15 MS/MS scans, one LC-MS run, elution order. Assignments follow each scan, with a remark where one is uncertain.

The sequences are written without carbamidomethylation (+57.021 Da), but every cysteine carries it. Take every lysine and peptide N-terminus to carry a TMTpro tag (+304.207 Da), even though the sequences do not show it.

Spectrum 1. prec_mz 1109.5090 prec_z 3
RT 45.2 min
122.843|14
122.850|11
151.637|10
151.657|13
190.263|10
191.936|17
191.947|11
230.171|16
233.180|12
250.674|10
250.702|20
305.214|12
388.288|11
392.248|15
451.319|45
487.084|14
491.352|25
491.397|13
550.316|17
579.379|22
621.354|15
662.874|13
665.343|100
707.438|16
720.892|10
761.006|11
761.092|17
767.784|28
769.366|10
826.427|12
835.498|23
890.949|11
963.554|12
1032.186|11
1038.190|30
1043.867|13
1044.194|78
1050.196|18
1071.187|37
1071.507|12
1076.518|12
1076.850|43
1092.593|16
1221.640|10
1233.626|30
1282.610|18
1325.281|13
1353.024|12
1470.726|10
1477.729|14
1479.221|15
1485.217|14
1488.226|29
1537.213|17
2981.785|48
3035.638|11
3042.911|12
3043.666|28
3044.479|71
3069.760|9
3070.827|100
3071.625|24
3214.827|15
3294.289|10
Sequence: SASN(+0.98)GS(+79.97)KT(+79.97)DTEEEEEQQQQK
Posterior probability: 0.90
Other contenders: nothing close
Labelled peaks: 305.21 intact tag; 392.25 b1; 451.32 y1; 550.32 b3; 579.38 y2; 665.34 b4; 707.44 y3; 835.50 y4; 963.55 y5; 1076.85 p-H3PO4+++; 1092.59 y6; 1221.64 y7; 1282.61 y16-H3PO4++

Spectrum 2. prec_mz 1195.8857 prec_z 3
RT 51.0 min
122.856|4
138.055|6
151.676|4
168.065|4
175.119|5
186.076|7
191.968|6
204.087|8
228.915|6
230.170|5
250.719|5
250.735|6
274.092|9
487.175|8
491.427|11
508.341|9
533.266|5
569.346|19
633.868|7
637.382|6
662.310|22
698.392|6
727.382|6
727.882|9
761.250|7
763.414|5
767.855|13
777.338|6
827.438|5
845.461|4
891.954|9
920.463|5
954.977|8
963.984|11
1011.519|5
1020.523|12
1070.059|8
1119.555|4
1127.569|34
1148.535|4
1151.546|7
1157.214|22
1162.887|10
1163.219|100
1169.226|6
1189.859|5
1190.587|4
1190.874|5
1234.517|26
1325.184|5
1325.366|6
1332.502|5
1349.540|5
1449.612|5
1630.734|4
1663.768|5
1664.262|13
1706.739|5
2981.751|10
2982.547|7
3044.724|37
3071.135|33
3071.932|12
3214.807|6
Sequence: KREDEEEEEGSIVN(+0.98)GS(+79.97)TTEDEEQTR
Posterior probability: 0.90
Other contenders: nothing close
Labelled peaks: 175.12 y1; 533.27 y4; 569.35 b4++; 633.87 b5++; 662.31 y5; 698.39 b6++; 777.34 y6; 827.44 b8++; 891.95 b9++; 920.46 b10++; 954.98 b11-H2O++; 963.98 b11++; 1011.52 b12-H2O++; 1020.52 b12++; 1070.06 b13++; 1127.57 b14++; 1163.22 p-H3PO4+++; 1190.59 b16-H3PO4++; 1234.52 y11-H3PO4; 1332.50 y11; 1349.54 y12-H3PO4

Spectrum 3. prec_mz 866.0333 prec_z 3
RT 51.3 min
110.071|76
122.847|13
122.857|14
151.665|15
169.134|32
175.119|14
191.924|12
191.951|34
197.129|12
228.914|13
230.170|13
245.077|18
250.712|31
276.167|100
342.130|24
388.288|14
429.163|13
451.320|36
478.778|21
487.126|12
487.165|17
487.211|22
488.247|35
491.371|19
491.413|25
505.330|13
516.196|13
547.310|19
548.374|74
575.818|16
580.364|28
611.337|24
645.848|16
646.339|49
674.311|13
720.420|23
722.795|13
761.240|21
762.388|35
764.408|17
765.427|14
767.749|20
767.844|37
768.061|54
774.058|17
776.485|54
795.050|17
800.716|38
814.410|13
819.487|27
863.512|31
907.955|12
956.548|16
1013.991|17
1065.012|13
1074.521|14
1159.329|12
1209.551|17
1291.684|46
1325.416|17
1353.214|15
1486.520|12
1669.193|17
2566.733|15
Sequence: LSQSVHHGAS(+79.97)S(+79.97)EGSLS(+79.97)PDTR
Posterior probability: 0.85
Other contenders: LSQSVHHGAS(+79.97)S(+79.97)EGS(+79.97)LSPDTR [0.10]
These differ only in where the modification sits.
Labelled peaks, taking the likeliest candidate: 110.07 Imm-H; 175.12 y1; 276.17 y2; 478.78 b6++; 488.25 y4; 505.33 b2; 547.31 b7++; 575.82 b8++; 611.34 b9++; 645.85 b10-H3PO4++; 720.42 b4; 814.41 y8-H3PO4; 819.49 b5; 956.55 b6

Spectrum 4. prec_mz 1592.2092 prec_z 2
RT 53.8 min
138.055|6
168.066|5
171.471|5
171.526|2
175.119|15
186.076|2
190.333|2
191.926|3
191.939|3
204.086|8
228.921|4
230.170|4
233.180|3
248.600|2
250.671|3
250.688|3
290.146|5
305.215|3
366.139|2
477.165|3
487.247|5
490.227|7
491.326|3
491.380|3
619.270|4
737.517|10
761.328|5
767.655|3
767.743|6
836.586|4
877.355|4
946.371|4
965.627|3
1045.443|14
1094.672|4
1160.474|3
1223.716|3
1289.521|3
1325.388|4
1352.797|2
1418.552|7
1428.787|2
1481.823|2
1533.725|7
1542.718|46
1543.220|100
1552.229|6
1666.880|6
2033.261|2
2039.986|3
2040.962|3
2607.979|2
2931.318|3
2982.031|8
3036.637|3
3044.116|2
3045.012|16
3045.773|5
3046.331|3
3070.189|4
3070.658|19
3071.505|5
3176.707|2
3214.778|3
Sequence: KVEEEQEADEEDVS(+79.97)EEEAEDR as its M+1 isotope
Posterior probability: 0.99
Other contenders: nothing close
Labelled peaks: 175.12 y1; 290.15 y2; 305.22 intact tag; 490.23 y4; 619.27 y5; 737.52 b1; 836.59 b2; 877.36 y7; 946.37 y8-H3PO4; 965.63 b3; 1045.44 y9-H3PO4; 1094.67 b4; 1160.47 y10-H3PO4; 1223.72 b5; 1289.52 y11-H3PO4; 1418.55 y12-H3PO4; 1542.72 p-H3PO4++; 1543.22 p-H3PO4++ isotope; 1666.88 b9; 2039.99 b12

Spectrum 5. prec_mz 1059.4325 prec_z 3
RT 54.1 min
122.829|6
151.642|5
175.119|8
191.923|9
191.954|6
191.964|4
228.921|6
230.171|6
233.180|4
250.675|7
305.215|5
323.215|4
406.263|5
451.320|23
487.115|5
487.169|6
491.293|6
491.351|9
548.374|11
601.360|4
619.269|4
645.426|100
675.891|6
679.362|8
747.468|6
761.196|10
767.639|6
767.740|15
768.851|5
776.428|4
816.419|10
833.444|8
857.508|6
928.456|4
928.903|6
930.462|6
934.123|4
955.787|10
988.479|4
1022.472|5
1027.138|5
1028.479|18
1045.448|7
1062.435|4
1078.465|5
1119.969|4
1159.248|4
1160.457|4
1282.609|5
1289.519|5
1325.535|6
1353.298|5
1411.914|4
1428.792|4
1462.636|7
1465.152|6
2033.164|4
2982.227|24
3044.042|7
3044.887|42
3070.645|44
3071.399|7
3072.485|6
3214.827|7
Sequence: TGSEHNGPM(+15.99)DGQS(+79.97)GS(+79.97)ETS(+79.97)PDPPK
Posterior probability: 0.30
Other contenders: TGSEHNGPM(+15.99)DGQSGS(+79.97)ET(+79.97)S(+79.97)PDPPK [0.25]; TGSEHNGPM(+15.99)DGQS(+79.97)GSET(+79.97)S(+79.97)PDPPK [0.25]; TGSEHNGPM(+15.99)DGQS(+79.97)GS(+79.97)ET(+79.97)SPDPPK [0.10]
These differ only in where the modification sits.
Labelled peaks, taking the likeliest candidate: 305.22 intact tag; 323.22 y3++; 406.26 b1; 451.32 y1; 548.37 y2; 645.43 y3; 679.36 b4; 816.42 b5; 857.51 y5; 930.46 b6; 1282.61 b10-CH4SO

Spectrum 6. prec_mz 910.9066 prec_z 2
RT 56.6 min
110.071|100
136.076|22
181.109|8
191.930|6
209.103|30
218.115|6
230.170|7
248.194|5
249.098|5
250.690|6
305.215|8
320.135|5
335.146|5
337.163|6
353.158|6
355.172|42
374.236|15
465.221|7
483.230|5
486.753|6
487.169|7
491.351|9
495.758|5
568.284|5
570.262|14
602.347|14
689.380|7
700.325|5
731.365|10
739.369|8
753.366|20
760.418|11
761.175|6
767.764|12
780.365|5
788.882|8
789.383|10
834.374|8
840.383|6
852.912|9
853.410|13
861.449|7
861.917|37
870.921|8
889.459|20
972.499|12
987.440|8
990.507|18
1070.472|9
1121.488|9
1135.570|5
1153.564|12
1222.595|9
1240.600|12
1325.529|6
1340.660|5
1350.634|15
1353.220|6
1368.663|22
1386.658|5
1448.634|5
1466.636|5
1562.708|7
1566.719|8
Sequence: S(+79.97)LDSAETYSQHAQ
Posterior probability: 0.99
Other contenders: nothing close
Labelled peaks: 110.07 Imm-H; 136.08 Imm-Y; 181.11 internal HA-CO; 209.10 internal HA; 218.12 y2; 305.22 intact tag; 335.15 internal SQH-H2O; 337.16 y3-H2O; 353.16 internal SQH; 355.17 y3; 465.22 y4-H2O; 483.23 y4; 570.26 y5; 602.35 b3-H3PO4; 689.38 b4-H3PO4; 700.33 b3; 753.37 b11-H3PO4++; 760.42 b5-H3PO4; 788.88 b12-H3PO4++; 789.38 b12-H3PO4++ isotope; 834.37 y7; 840.38 b5-H2O; 861.92 p-H3PO4++; 889.46 b6-H3PO4; 987.44 b6; 990.51 b7-H3PO4; 1070.47 b7-H2O; 1121.49 y10; 1153.56 b8-H3PO4; 1240.60 b9-H3PO4; 1368.66 b10-H3PO4; 1448.63 b10-H2O; 1466.64 b10

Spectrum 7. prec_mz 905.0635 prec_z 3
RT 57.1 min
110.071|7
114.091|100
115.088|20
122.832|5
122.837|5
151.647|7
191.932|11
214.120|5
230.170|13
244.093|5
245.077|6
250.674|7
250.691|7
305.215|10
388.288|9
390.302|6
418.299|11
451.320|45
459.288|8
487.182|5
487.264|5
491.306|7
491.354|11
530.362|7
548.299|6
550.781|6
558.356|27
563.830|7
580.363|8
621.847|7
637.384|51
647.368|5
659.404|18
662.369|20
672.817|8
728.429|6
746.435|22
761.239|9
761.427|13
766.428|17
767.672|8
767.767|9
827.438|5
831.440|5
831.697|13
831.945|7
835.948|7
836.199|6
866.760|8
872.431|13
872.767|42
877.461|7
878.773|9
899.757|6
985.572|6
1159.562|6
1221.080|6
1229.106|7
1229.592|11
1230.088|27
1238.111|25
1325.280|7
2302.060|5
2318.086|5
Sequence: PGVTSTS(+79.97)DSEDEDDQEGEK
Posterior probability: 0.50
Other contenders: PGVTST(+79.97)SDSEDEDDQEGEK [0.20]; PGVTSTSDS(+79.97)EDEDDQEGEK [0.15]
These differ only in where the modification sits.
Labelled peaks, taking the likeliest candidate: 305.22 intact tag; 451.32 y1; 459.29 b2; 530.36 a3; 558.36 b3; 580.36 y2; 637.38 y3; 659.40 b4; 728.43 b5-H2O; 746.44 b5; 766.43 y4; 877.46 y5-NH3

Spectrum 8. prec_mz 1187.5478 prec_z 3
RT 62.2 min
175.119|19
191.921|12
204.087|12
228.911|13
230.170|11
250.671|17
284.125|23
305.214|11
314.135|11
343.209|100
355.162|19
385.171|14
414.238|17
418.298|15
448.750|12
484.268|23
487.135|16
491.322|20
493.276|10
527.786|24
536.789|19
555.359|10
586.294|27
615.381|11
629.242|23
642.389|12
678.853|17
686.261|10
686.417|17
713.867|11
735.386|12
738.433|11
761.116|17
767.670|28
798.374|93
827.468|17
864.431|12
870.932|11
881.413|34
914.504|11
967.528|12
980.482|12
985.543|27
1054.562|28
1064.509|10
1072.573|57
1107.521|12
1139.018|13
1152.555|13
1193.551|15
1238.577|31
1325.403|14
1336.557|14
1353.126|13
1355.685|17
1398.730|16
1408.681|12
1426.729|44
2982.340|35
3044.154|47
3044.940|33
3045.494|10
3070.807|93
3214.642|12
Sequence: IHSANSASPEGAPTDAEN(+0.98)GISGNVT(+79.97)PDQDPAR
Posterior probability: 0.55
Other contenders: IHSANSASPEGAPTDAENGISGNVT(+79.97)PDQDPAR as its M+1 isotope [0.35]
The extra dalton could be deamidation or an isotope peak.
Labelled peaks, taking the likeliest candidate: 175.12 y1; 284.13 internal PEG; 305.21 intact tag; 314.14 internal SPE; 343.21 y3; 355.16 internal PEGA; 385.17 internal ASPE; 414.24 b5++; 418.30 b1; 448.75 b6-H2O++; 484.27 b7-H2O++; 493.28 b7++; 527.79 b8-H2O++; 536.79 b8++; 555.36 b2; 586.29 y5; 629.24 internal PTDAEN(+0.98); 642.39 b3; 713.87 b12++; 798.37 y7; 827.47 b5; 881.41 y8-H3PO4; 914.50 b6; 967.53 b7-H2O; 980.48 y9-H3PO4; 985.54 b7; 1054.56 b8-H2O; 1072.57 b8; 1238.58 y12-H3PO4; 1336.56 y12; 1355.69 b11; 1398.73 a12; 1408.68 y14-H3PO4; 1426.73 b12

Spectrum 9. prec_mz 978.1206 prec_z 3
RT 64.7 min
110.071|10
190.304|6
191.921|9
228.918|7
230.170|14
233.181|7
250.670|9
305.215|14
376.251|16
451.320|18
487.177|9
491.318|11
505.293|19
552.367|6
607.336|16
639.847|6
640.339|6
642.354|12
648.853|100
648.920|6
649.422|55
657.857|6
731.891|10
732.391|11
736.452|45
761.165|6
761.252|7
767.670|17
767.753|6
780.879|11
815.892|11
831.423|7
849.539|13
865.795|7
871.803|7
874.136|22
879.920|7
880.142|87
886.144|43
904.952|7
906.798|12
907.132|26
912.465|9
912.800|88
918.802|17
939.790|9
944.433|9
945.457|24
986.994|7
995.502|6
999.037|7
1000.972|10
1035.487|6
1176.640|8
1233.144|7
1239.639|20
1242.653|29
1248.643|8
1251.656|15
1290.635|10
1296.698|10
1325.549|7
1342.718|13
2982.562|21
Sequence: AEHGSGLTRT(+79.97)PS(+79.97)S(+79.97)EEISPTK
Posterior probability: 0.98
Other contenders: nothing close
Labelled peaks: 110.07 Imm-H; 305.22 intact tag; 376.25 b1; 451.32 y1; 505.29 b2; 552.37 y2; 607.34 b9++; 642.35 b3; 648.85 b10-H3PO4++; 649.42 y3; 736.45 y4; 780.88 b12-H3PO4++; 849.54 y5; 945.46 p-H3PO4+++; 1176.64 y8-H3PO4; 1296.70 b10-H3PO4

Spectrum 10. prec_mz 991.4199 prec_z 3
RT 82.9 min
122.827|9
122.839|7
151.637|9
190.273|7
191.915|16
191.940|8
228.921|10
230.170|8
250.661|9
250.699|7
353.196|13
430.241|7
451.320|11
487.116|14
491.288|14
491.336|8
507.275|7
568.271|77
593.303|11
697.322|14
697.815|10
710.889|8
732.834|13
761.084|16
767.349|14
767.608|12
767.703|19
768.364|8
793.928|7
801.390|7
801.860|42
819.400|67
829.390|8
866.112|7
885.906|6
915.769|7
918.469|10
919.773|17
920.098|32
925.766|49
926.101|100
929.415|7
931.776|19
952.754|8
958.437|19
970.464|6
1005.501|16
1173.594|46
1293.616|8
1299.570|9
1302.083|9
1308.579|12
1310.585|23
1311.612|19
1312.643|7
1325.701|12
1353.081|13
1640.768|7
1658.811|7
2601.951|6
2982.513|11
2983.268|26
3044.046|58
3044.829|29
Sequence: ERDWEN(+0.98)GS(+79.97)NAS(+79.97)SPASVPEYTGPR as its M+1 isotope
Posterior probability: 0.85
Other contenders: nothing close
Labelled peaks: 353.20 b3++; 430.24 y4; 568.27 b6++; 593.30 y5; 801.39 y7-H2O; 819.40 y7; 918.47 y8; 958.44 p-H3PO4+++; 1005.50 y9; 1173.59 y11

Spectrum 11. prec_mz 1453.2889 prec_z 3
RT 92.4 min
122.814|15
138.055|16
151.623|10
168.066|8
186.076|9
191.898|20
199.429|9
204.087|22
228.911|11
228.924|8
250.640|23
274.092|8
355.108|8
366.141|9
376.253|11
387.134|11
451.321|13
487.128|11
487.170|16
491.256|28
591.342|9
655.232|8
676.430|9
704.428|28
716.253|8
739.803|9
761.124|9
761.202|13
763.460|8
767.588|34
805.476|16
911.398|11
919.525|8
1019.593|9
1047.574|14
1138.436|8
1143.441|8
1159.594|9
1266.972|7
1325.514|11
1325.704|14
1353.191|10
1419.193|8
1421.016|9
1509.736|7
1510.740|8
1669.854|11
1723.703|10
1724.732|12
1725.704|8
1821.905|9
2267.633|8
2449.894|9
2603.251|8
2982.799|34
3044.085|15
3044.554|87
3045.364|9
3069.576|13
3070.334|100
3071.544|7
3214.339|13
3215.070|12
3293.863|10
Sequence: AASGITNQM(+15.99)SIDELS(+79.97)PCEEEAPSSPAEDEHNQNGNLD as its M+1 isotope
Posterior probability: 0.65
Other contenders: AASGITNQM(+15.99)SIDELSPCEEEAPSS(+79.97)PAEDEHNQNGNLD as its M+1 isotope [0.15]; AASGITNQM(+15.99)SIDELSPCEEEAPS(+79.97)SPAEDEHNQNGNLD as its M+1 isotope [0.05]
These differ only in where the modification sits.
Labelled peaks, taking the likeliest candidate: 376.25 b1; 591.34 b4; 676.43 a5; 704.43 b5; 805.48 b6; 911.40 y8; 919.53 b7; 1047.57 b8; 1138.44 y10-NH3; 1723.70 y16

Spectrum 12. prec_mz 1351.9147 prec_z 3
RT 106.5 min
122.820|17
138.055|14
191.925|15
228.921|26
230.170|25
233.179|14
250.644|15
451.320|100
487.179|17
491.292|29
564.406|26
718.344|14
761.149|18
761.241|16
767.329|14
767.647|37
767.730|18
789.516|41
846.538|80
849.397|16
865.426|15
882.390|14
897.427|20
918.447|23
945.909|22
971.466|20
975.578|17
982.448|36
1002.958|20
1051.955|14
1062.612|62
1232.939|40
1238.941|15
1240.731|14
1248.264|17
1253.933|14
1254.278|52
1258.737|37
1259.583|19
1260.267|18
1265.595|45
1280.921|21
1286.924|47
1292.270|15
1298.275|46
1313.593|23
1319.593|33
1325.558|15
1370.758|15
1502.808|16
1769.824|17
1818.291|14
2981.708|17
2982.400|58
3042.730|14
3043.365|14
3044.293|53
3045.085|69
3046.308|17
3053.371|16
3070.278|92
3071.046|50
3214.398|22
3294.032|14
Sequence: GQM(+15.99)TEDIRS(+79.97)DVEEPDS(+79.97)S(+79.97)DDEPVSEGPQLK
Posterior probability: 0.80
Other contenders: nothing close
Labelled peaks: 451.32 y1; 564.41 y2; 718.34 b10-H3PO4++; 767.33 b10++; 789.52 y4; 846.54 y5; 918.45 b6-CH4SO; 945.91 b13++; 975.58 y6; 982.45 b6; 1002.96 b15-H3PO4++; 1051.96 b15++; 1062.61 y7; 1240.73 y9-H2O; 1258.74 y9; 1370.76 y10-NH3; 1502.81 y11

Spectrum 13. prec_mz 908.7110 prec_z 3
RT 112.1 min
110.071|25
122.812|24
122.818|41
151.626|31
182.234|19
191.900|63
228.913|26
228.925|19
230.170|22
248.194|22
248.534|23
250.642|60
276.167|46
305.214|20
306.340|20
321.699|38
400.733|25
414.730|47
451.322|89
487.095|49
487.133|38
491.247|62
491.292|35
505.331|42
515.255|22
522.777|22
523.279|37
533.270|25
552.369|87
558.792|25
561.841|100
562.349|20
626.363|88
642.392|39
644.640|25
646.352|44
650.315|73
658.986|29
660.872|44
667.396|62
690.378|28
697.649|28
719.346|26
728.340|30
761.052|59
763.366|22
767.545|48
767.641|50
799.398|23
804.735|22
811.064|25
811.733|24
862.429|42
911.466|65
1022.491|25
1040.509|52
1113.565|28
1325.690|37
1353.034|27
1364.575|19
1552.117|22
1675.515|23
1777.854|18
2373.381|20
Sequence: SLHGEFS(+79.97)AS(+79.97)DS(+79.97)SLTDIQETR
Posterior probability: 0.75
Other contenders: nothing close
Labelled peaks: 110.07 Imm-H; 276.17 y2; 305.21 intact tag; 321.70 b3++; 414.73 b5++; 505.33 b2; 515.26 y4-H2O; 522.78 b7-H3PO4++; 533.27 y4; 642.39 b3; 646.35 y5; 862.43 y7

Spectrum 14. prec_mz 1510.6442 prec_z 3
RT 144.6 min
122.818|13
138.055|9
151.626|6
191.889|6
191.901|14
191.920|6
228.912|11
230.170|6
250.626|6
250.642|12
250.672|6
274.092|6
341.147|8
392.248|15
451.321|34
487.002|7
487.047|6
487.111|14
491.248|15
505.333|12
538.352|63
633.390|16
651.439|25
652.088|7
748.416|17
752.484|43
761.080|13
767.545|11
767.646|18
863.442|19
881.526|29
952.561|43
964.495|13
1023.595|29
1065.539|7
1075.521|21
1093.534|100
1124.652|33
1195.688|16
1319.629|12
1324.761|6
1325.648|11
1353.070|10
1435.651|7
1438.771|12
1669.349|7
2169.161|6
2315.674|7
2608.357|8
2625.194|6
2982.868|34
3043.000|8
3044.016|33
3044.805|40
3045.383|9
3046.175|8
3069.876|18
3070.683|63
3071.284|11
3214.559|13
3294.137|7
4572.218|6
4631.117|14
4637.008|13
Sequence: SLQDDTEPENGS(+79.97)DIS(+79.97)S(+79.97)AENEQTEADQATAAETLSK
Posterior probability: 0.35
Other contenders: SLQDDTEPENGS(+79.97)DIS(+79.97)SAENEQT(+79.97)EADQATAAETLSK [0.20]; SLQDDTEPENGS(+79.97)DISS(+79.97)AENEQT(+79.97)EADQATAAETLSK [0.20]; SLQDDTEPENGSDIS(+79.97)S(+79.97)AENEQT(+79.97)EADQATAAETLSK [0.15]
These differ only in where the modification sits.
Labelled peaks, taking the likeliest candidate: 341.15 internal PEN; 392.25 b1; 451.32 y1; 505.33 b2; 538.35 y2; 633.39 b3; 651.44 y3; 748.42 b4; 752.48 y4; 863.44 b5; 881.53 y5; 952.56 y6; 964.50 b6; 1023.60 y7; 1065.54 a7; 1075.52 b7-H2O; 1093.53 b7; 1124.65 y8; 1195.69 y9; 1319.63 b9; 1438.77 y11

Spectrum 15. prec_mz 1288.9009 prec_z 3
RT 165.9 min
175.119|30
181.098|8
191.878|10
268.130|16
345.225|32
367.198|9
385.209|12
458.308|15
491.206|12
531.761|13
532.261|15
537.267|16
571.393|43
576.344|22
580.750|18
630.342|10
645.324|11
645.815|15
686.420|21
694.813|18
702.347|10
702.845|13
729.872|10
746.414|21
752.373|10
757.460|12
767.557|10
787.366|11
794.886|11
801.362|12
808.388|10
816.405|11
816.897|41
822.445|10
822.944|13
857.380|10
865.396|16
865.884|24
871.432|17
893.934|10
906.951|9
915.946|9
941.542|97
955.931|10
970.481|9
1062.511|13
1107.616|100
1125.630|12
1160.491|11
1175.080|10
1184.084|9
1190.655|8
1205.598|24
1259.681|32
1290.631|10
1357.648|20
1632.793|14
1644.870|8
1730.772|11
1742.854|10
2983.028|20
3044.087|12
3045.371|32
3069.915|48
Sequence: RDT(+79.97)SSNDINGGVEPT(+79.97)PSTVST(+79.97)PS(+79.97)PSADLLGLR
Posterior probability: 0.30
Other contenders: RDT(+79.97)SSNDINGGVEPTPS(+79.97)TVST(+79.97)PS(+79.97)PSADLLGLR [0.25]; RDTS(+79.97)SNDINGGVEPT(+79.97)PS(+79.97)TVSTPS(+79.97)PSADLLGLR [0.10]; RDTSS(+79.97)NDINGGVEPT(+79.97)PS(+79.97)TVSTPS(+79.97)PSADLLGLR [0.05]
These differ only in where the modification sits.
Labelled peaks, taking the likeliest candidate: 175.12 y1; 345.23 y3; 385.21 internal PSTV; 458.31 y4; 531.76 b7-H3PO4++; 532.26 b7-H3PO4++ isotope; 571.39 y5; 576.34 b2; 580.75 b7++; 645.32 b9-H3PO4++; 686.42 y6; 702.35 b11-H3PO4++; 702.85 b11-H3PO4++ isotope; 746.41 b4-H3PO4; 757.46 y7; 816.41 b13-H3PO4++; 865.40 b13++; 941.54 y9; 1062.51 b7-H3PO4; 1107.62 y11-H3PO4; 1160.49 b7; 1205.60 y11

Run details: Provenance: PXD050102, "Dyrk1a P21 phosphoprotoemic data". Organism: Mus musculus. Sample details: material: whole brain; time: postnatal day 21; extract: phosphopeptide immunoaffinity enrichment. The peptides come from proteins digested with trypsin. These are HCD spectra acquired on Orbitrap Fusion.